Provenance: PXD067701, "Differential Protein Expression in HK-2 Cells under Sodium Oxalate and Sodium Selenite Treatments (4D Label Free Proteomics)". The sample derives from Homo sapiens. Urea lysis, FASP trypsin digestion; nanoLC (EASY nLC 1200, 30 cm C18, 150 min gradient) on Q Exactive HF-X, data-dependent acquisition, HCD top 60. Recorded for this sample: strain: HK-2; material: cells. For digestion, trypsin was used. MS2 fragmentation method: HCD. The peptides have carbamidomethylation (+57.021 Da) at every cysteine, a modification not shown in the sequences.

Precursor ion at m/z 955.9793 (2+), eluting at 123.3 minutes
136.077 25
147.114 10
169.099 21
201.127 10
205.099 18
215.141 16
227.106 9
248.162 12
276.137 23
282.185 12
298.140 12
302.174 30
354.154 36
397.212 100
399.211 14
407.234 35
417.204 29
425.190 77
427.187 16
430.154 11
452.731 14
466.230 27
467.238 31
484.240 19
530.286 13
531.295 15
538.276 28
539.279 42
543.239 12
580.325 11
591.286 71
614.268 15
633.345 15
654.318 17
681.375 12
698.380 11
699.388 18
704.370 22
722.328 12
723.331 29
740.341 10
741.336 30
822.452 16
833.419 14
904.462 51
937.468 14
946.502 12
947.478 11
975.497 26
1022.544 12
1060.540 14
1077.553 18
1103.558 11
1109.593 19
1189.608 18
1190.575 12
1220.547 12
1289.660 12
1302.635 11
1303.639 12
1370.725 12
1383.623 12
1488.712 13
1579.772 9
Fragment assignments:
mz,ion
591.286,y5
276.137,b3
704.370,y6
1189.608,y10
205.099,b2
833.419,y7
1060.540,y9
1488.712,y13
248.162,y2
946.502,y8
1303.639,b12-NH3
1302.635,b12-H2O
147.114,y1
Possible identities: {"FGAFGEIENIELPMDTK": 0.99}
Modifications: none
Elemental formula: C86H131N19O28S
Explained intensity: 19%
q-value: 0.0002
Source protein: Heterogeneous nuclear ribonucleoprotein D-like (HNRNPDL, O14979)
Residues: 253-269
Taxon: Homo sapiens
Measured neutral mass: 1909.944 Da
Peptide ends: one end was not made by the enzyme
Order not fixed by the main ion series: F1-G2, G5-I7, P13-D15